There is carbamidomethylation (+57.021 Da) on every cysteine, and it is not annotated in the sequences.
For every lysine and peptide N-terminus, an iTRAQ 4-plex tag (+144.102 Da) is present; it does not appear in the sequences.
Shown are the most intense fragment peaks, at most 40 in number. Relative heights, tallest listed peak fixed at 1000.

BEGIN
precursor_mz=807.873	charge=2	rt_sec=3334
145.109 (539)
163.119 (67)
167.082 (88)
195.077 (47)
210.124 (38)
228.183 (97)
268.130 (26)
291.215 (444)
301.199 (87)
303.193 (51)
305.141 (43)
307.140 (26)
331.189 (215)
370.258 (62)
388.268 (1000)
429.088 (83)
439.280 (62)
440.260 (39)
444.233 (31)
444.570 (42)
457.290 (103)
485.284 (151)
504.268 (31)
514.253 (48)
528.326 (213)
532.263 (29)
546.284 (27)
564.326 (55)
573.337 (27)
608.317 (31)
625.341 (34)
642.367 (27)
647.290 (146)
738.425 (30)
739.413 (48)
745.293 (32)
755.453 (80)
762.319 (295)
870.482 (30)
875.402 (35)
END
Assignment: WNSDDLNAS[+79.9663]PK
Conf.: secure
Theoretical neutral mass: 1613.7330 Da; Explained intensity: 74%; Backbone bonds with an ion: 7 of 10; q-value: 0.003; Source protein: TELO2-interacting protein 1 homolog (TTI1, O43156); Position in protein: 451-461; Organism: Homo sapiens; Residues whose order the peaks leave open: N2-S3, N7-S9
Explained peaks: 145.109 [intact tag], 291.215 [y1], 303.193 [a1], 331.189 [b1], 370.258 [y2-H2O], 388.268 [y2], 457.290 [y3-H3PO4], 504.268 [a3], 514.253 [b3-H2O], 528.326 [y4-H3PO4], 532.263 [b3], 642.367 [y5-H3PO4], 647.290 [b4], 745.293 [b5-NH3], 755.453 [y6-H3PO4], 762.319 [b5], 870.482 [y7-H3PO4], 875.402 [b6]

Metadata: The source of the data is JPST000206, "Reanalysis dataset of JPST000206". The sample was sourced from Homo sapiens. Sample conditions: strain: HCT116; material: cells; extract: IMAC phosphopeptide enrichment; itraq mix: metastatic clone (116, 117) and non-metastatic parent clone (114, 115). Proteins were proteolysed with trypsin. Run on LTQ Orbitrap Velos.